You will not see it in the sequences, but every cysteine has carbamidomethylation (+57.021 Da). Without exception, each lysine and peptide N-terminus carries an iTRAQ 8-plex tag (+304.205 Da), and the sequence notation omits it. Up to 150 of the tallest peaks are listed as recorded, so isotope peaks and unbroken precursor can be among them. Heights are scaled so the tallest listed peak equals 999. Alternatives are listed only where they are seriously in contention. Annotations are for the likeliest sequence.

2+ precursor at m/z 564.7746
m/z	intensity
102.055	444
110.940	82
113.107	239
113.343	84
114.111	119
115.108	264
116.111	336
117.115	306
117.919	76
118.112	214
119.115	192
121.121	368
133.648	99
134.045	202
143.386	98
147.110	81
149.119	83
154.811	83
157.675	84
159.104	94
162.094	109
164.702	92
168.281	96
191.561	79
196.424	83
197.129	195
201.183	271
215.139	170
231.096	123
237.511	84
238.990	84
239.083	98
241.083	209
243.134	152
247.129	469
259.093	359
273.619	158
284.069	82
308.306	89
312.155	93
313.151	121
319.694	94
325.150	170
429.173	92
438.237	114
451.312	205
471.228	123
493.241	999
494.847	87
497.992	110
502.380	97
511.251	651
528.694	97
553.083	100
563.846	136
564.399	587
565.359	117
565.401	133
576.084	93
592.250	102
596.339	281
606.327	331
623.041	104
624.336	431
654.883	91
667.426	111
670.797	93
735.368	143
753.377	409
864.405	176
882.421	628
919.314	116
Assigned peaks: no ion series assigned
Rank 1: no peptide assigned

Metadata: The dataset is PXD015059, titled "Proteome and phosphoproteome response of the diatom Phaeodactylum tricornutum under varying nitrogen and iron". The sample derives from Phaeodactylum tricornutum. Acquired on LTQ Orbitrap Velos.